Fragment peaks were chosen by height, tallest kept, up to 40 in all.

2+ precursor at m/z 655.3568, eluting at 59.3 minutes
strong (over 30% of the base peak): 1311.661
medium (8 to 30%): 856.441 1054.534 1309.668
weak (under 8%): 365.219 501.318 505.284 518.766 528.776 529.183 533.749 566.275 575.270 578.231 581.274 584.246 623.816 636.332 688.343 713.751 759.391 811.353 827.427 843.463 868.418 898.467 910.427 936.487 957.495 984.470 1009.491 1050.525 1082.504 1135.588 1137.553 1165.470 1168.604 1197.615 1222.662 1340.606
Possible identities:
  AALPTPALSPEDK, very high
Mods: none; Elemental formula: C58H96N14O20; Mass error: +5.0 ppm; Bond coverage: 6 of 12; From protein: Tyrosine-protein phosphatase non-receptor type 23 (PTPN23, Q9H3S7); Position in protein: 538-550; Taxon: Homo sapiens; Neutral mass: 1308.699 Da
Annotation:
- y10-H2O++, 518.766
- y5, 575.270
- y6, 688.343
- y7, 759.391
- y8, 856.441
- y9, 957.495
- y10, 1054.534

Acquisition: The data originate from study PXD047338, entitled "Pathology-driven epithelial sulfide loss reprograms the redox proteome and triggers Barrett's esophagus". The sample comes from Homo sapiens. The peptides come from proteins digested with trypsin. Analysis was carried out on timsTOF Pro 2.